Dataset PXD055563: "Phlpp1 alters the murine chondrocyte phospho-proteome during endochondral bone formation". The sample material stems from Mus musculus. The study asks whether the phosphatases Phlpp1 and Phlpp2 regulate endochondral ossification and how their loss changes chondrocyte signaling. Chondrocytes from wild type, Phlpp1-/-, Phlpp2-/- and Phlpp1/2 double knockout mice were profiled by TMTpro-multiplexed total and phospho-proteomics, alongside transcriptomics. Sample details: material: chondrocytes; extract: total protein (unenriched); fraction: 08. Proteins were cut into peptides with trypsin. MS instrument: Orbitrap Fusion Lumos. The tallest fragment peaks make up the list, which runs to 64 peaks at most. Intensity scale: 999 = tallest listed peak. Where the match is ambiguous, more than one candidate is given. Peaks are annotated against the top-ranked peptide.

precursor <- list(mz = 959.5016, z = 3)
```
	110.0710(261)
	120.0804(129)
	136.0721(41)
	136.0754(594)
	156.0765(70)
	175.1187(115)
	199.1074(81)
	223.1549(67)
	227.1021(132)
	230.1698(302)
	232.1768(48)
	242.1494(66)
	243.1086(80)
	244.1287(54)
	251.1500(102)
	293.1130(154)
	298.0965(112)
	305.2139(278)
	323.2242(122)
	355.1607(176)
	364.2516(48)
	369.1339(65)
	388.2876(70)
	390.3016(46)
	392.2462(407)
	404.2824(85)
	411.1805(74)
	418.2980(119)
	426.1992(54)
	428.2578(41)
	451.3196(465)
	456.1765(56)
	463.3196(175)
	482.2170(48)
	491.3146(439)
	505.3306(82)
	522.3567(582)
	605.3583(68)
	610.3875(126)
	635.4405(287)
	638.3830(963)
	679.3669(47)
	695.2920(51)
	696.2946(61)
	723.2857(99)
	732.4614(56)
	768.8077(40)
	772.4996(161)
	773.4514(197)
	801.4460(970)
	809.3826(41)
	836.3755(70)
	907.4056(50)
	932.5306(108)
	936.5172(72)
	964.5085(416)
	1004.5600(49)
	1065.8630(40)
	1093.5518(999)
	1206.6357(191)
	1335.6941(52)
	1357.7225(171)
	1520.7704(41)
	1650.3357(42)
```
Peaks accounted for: Imm-H 110.0710, Imm-F 120.0804, Imm-Y 136.0754, int(PE-CO) 199.1074, int(HL-CO) 223.1549, int(PE) 227.1021, int(IQ) 242.1494, int(QN) 243.1086, int(HL) 251.1500, int(YE) 293.1130, int(C(+57.02)H) 298.0965, tag ion 305.2139, int(PEQ) 355.1607, a1 364.2516, int(AC(+57.02)H) 369.1339, b1 392.2462, int(C(+57.02)HL) 411.1805, int(APEQ) 426.1992, y1 451.3196, int(YYE) 456.1765, a2 463.3196, int(AC(+57.02)HL) 482.2170, b2 491.3146, y2-NH3 505.3306, y2 522.3567, a3 610.3875, y3 635.4405, b3 638.3830, y9++ 679.3669, int(PEQAC(+57.02)H) 723.2857, y4 772.4996, a4 773.4514, b4 801.4460, y5 932.5306, a5 936.5172, b5 964.5085, b6 1093.5518, b7 1206.6357, y9 1357.7225
Rank 1: (+304.21)-SVFYYEIQNAPEQAC(+57.02)HLAK(+304.21)
Assignment confidence: 0.99
Mods: a TMTpro tag on the N-terminus, carbamidomethylation on C15 and a TMTpro tag on K19; Elemental formula: C118[13C]14H200N28[15N]4O37S; Precursor error: +0.2 ppm; From protein: 14-3-3 protein gamma (Ywhag, P61982); Protein positions: 180-198; Protein's organism: Mus musculus; Precursor neutral mass: 2875.483 Da; Cleavage: one end was not made by the enzyme; Order not fixed by the main ion series: Q8-A10, P11-A14